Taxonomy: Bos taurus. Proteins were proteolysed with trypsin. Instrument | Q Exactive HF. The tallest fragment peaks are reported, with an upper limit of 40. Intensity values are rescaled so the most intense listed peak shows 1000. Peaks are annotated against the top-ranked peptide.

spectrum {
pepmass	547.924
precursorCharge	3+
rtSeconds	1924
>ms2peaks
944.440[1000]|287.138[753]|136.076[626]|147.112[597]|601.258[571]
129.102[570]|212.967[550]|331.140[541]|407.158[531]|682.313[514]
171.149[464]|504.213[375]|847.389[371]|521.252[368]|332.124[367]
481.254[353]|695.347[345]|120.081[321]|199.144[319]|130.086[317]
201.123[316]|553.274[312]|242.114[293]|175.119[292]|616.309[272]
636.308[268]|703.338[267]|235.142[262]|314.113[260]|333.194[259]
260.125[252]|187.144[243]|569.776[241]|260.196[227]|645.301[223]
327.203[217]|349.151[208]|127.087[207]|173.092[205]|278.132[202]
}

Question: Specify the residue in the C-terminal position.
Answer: Lysine (K)

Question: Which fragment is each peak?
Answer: 129.102 is y1-H2O, 130.086 is y1-NH3, 147.112 is y1, 242.114 is b3-H2O, 260.125 is b3, 333.194 is y2, 407.158 is b4, 504.213 is b5, 521.252 is y10^2, 569.776 is y11^2, 601.258 is b6, 616.309 is y5, 703.338 is y6, 847.389 is y8, 944.440 is y9

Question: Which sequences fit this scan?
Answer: STAM[Oxidation]PPPPGSSGPEWK (very strong)